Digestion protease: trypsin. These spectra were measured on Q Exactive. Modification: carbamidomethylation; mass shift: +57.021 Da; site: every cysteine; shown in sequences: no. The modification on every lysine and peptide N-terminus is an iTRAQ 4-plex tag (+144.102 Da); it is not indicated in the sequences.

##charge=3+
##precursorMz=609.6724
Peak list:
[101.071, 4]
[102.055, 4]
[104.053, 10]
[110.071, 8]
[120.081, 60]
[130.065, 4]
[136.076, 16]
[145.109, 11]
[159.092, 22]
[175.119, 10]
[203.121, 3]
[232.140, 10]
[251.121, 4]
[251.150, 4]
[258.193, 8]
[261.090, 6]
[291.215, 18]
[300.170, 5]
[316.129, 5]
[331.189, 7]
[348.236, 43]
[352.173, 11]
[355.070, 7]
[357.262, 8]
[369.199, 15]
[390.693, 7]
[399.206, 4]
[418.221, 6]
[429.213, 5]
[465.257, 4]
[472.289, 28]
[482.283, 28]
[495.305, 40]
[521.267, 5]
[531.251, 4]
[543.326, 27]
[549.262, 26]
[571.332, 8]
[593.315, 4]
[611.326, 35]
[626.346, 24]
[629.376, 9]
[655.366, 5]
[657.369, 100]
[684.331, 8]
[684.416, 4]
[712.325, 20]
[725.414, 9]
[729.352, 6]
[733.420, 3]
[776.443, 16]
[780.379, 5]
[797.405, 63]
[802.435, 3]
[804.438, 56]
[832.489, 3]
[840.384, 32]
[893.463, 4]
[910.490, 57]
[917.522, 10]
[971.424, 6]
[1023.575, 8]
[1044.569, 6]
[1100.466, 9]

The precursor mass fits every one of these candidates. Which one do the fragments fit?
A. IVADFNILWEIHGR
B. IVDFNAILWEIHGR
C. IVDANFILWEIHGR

Choose C, IVDANFILWEIHGR. In terms of matched b and y ions, the counts are 14 for A, 14 for B and 16 for C.

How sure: 99%
Marked peaks:
m/z 102.06: E immonium
m/z 110.07: H immonium
m/z 120.08: F immonium
m/z 145.11: cleaved tag
m/z 159.09: W immonium
m/z 175.12: y1
m/z 232.14: y2
m/z 251.15: int IH
m/z 258.19: b1
m/z 300.17: int LW
m/z 316.13: int WE
m/z 352.17: y3-NH3
m/z 357.26: b2
m/z 369.20: y3
m/z 390.69: y6-NH3++
m/z 399.21: y6++
m/z 429.21: int LWE
m/z 465.26: y4-NH3
m/z 472.29: b3
m/z 482.28: y4
m/z 543.33: b4
m/z 593.32: y5-H2O
m/z 611.33: y5
m/z 629.38: a5
m/z 657.37: b5
m/z 776.44: a6
m/z 780.38: y6-NH3
m/z 797.41: y6
m/z 804.44: b6
m/z 893.46: y7-NH3
m/z 910.49: y7
m/z 917.52: b7
m/z 1023.58: y8